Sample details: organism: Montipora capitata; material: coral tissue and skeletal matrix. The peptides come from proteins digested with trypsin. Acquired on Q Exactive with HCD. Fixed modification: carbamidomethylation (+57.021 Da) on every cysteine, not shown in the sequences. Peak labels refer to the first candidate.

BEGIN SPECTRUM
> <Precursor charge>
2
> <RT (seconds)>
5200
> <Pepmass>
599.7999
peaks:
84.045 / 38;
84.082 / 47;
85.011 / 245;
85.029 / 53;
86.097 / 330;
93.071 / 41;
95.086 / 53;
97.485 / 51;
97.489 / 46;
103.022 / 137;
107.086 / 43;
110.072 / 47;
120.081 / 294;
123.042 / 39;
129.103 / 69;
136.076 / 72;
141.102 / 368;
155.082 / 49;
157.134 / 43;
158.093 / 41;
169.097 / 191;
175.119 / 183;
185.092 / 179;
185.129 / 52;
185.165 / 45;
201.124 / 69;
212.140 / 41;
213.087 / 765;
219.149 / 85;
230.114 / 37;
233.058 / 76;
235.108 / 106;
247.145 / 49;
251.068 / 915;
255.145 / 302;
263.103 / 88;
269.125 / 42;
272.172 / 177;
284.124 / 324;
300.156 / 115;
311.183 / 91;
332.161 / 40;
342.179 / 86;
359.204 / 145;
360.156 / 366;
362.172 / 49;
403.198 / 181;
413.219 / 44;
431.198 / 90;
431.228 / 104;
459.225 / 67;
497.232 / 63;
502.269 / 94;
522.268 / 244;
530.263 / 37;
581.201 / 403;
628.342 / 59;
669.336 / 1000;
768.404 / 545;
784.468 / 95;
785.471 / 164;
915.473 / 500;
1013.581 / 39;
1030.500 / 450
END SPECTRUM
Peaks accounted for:
y1	175.119
y2	272.172
y3	359.204
y4	522.268
y5	669.336
y6	768.404
y7	915.473
y8	1030.500
b2	169.097
b3	284.124
b4	431.198
b5	530.263
y1-NH3	158.093
y2-NH3	255.145
y3-NH3	342.179
a2	141.102
a4	403.198
a5	502.269
SP internal	185.092
PD internal	213.087
FV-CO internal	219.149
DF-CO internal	235.108
FV internal	247.145
DF internal	263.103
PDF internal	360.156
DFV internal	362.172
PDFV internal	459.225
Imm-F	120.081
Imm-Y	136.076
Best hit: APDFVFYSPR [0.99]
Mods: none
Chemical formula: C58H79N13O15
Theoretical neutral mass: 1197.5819 Da
Error: +2.8 ppm
Explained intensity: 65%
Bond coverage: 8 of 9
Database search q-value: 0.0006
Order not fixed by the main ion series: A1-P2